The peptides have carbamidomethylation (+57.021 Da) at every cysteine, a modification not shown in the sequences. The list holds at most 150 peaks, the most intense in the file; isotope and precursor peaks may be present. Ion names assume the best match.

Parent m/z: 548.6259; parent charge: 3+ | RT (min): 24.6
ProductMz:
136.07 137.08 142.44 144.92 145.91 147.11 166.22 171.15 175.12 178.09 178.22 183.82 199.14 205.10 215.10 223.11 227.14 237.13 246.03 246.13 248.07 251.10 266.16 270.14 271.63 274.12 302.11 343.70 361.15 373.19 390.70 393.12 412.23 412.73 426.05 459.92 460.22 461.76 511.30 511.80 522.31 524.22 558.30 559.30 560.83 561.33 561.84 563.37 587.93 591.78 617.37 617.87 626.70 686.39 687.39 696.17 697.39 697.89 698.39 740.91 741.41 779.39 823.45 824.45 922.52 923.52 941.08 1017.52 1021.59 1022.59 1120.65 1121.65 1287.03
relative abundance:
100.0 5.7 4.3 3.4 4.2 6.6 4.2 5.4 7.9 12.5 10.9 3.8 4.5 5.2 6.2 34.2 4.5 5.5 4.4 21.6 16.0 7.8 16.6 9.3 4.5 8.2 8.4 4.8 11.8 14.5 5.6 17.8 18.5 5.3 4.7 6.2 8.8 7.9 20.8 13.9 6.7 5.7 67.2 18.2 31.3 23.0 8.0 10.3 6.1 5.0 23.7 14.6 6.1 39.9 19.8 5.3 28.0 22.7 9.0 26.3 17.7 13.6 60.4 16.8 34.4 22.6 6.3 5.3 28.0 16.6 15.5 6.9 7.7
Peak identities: 136.07 imm Y, 137.08 imm Y M+1, 171.15 int VV-28, 175.12 y1, 199.14 int VV, 223.11 a2, 237.13 int VH, 246.13 int CI-28, 248.07 int SC, 251.10 b2, 266.16 int HK, 274.12 int CI, 343.70 y6^2+, 361.15 int SCI, 373.19 int CIV, 393.12 b3-18, 412.23 y7^2+, 412.73 y7^2+ M+1, 460.22 int SCIV, 461.76 y8^2+, 511.30 y9^2+, 511.80 y9^2+ M+1, 524.22 b4, 558.30 y5, 559.30 y5 M+1, 560.83 y10^2+, 561.33 y10^2+ M+1, 561.84 y10^2+ M+2, 617.37 y11^2+, 617.87 y11^2+ M+1, 686.39 y6, 687.39 y6 M+1, 697.39 y12^2+, 697.89 y12^2+ M+1, 698.39 y12^2+ M+2, 740.91 y13^2+, 741.41 y13^2+ M+1, 823.45 y7, 824.45 y7 M+1, 922.52 y8, 923.52 y8 M+1, 1021.59 y9, 1022.59 y9 M+1, 1120.65 y10, 1121.65 y10 M+1
Best match: YSCIVVVHKPNTAR
Confidence: confident
Modifications: only the fixed ones; Explained intensity: 83%; Bonds covered: 10 of 13; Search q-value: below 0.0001; Protein match: Peptidoglycan glycosyltransferase (Fjoh_1805, A5FIX8); Protein positions: 546-559; Taxon: Flavobacterium johnsoniae; Order taken from the database: P10-A13

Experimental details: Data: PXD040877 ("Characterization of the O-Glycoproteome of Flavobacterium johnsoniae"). Material from Flavobacterium johnsoniae UW101 was analysed. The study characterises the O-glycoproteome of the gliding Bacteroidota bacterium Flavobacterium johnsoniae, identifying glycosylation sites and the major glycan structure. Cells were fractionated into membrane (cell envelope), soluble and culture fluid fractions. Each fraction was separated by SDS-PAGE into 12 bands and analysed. Experimental condition: strain: UW101; extract: SDS-PAGE gel bands, trypsin digest. Proteins were digested with trypsin. MS/MS acquired on Orbitrap Fusion Lumos.